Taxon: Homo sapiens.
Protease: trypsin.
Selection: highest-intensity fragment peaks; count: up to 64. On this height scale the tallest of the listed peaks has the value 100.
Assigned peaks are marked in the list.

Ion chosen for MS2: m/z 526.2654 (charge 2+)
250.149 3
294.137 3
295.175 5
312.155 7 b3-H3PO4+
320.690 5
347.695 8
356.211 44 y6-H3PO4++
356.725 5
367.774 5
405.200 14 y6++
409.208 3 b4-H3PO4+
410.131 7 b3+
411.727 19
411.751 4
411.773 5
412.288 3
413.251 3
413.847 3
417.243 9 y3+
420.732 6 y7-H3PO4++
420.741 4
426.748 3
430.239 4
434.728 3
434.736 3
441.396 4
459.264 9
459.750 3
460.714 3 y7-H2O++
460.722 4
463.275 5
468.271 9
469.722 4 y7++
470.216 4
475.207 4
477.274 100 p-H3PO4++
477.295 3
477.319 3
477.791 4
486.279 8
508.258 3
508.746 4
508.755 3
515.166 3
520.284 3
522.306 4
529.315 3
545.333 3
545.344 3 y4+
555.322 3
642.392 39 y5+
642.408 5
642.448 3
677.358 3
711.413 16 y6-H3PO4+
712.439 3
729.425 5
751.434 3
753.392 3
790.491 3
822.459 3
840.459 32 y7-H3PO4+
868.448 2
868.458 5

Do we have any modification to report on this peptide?
Yes. To report: phosphorylation on S3.

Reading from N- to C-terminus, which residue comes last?
R, that is, arginine.

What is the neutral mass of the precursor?
Applying (m/z − 1.00728) × 2 yields 1050.516 Da.

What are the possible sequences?
IES(+79.97)PKLER
Certainty: firm, 99%

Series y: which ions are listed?
y3, y4, y5, y6 and y7.

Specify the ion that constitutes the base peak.
m/z 477.274 is due to p-H3PO4++, that is, the whole peptide after loss of phosphoric acid.